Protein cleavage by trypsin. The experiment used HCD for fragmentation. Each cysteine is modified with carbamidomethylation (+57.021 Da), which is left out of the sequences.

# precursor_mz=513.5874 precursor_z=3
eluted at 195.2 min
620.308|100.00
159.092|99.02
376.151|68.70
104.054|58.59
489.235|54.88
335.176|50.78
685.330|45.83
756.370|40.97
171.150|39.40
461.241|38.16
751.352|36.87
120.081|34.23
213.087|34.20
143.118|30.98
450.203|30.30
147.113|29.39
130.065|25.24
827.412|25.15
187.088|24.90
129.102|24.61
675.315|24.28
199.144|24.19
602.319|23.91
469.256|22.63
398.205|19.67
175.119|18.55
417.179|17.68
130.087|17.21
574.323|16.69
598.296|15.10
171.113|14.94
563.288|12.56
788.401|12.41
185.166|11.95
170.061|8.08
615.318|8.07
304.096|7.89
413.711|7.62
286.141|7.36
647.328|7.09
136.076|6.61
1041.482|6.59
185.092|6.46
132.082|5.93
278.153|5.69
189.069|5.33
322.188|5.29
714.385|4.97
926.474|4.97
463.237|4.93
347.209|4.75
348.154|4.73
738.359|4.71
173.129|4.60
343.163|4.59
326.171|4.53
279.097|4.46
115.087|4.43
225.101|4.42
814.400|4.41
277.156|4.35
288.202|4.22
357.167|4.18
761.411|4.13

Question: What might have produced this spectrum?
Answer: IPDYLWMGLDGMK, 99%

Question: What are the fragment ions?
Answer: y_1 (147.113) | y_2 (278.153) | y_3 (335.176) | y_4 (450.203) | y_5 (563.288) | y_6 (620.308) | y_7 (751.352) | b_3 (326.171) | b_4 (489.235) | b_5 (602.319) | b_6 (788.401) | y_1-18 (129.102) | y_1-17 (130.087) | a_4 (461.241) | a_5 (574.323) | internal GL-28 (143.118) | internal GL (171.113) | internal PD-28 (185.092) | internal MG (189.069) | internal PD (213.087) | internal YL (277.156) | internal DY (279.097) | internal GLD (286.141) | internal DGM (304.096) | internal GLDG (343.163) | internal PDY (376.151) | internal MGLD (417.179) | internal YLW (463.237) | internal PDYLW (675.315) | M immonium (104.054) | Y immonium (136.076) | W immonium (159.092)

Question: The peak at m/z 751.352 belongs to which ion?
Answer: Ion y_7 is the peak at m/z 751.352: the last 7 residues (MGLDGMK), charge 1+.

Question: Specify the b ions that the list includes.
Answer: b3, b4, b5 and b6.

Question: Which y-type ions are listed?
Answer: y1, y2, y3, y4, y5, y6 and y7.